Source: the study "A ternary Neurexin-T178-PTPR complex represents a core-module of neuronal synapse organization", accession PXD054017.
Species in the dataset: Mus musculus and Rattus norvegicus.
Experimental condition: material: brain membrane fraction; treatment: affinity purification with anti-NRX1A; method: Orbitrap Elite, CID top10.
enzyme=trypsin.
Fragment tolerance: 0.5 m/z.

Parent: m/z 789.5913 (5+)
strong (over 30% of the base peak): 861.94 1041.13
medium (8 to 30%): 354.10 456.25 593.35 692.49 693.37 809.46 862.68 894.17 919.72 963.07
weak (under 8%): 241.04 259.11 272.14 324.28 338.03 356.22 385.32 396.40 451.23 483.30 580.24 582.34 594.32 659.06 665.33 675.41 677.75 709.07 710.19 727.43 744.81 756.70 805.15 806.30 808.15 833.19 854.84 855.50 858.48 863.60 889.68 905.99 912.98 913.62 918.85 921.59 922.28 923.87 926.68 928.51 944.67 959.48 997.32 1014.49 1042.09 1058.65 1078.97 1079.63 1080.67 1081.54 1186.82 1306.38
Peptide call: ELEEPLIPHEFYEQC[Carbamidomethyl]IAHYESPEAAVAVVHALPR (99%)
Mods: carbamidomethylation on C15
Chemical formula: C179H267N45O54S
Error: -1.3 ppm
Bond coverage: 8 of 33
Fragment matches: 272.14 [y(2)+] | 354.10 [b(3)-H2O+] | 385.32 [y(3)+] | 456.25 [y(4)+] | 483.30 [b(4)-H2O+] | 593.35 [y(5)+] | 675.41 [y(6)-NH3+] | 692.49 [y(6)+] | 693.37 [b(6)-H2O+] | 862.68 [y(8)+] | 863.60 [y(8)+ isotope] | 921.59 [b(8)+] | 944.67 [y(9)-NH3+] | 963.07 [y(25)+++] | 1041.13 [y(27)+++ or b(17)-H2O++] | 1058.65 [b(9)+]